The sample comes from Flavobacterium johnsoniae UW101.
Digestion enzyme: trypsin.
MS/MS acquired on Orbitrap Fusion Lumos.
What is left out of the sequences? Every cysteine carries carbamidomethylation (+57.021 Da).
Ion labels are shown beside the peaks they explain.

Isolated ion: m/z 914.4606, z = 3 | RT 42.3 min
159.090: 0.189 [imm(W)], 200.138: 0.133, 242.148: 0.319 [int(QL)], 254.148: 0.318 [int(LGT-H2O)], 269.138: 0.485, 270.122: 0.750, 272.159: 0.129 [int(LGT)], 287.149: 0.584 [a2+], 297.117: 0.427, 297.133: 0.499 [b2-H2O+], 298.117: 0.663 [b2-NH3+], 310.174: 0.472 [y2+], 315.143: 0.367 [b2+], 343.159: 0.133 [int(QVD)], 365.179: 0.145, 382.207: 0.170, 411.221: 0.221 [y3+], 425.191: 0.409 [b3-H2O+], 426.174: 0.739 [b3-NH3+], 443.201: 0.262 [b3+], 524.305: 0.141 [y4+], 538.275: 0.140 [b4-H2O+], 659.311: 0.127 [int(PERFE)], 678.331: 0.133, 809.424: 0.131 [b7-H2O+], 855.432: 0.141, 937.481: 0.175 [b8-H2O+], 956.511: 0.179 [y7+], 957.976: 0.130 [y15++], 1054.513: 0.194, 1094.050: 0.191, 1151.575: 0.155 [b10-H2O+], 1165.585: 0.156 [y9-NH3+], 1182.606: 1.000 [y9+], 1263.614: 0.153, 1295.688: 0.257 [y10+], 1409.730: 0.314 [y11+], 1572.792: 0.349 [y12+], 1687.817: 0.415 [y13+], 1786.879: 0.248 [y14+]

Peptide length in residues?
It contains 22 residues.

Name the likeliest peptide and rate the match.
QWQLGTIQVDYNLPERFELTYK (prob. 99%)

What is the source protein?
Threonine--tRNA ligase (thrS, A5FP01), residues 482 to 503.

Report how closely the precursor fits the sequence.
Calculated m/z 914.4693 implies an error of -9.5 ppm.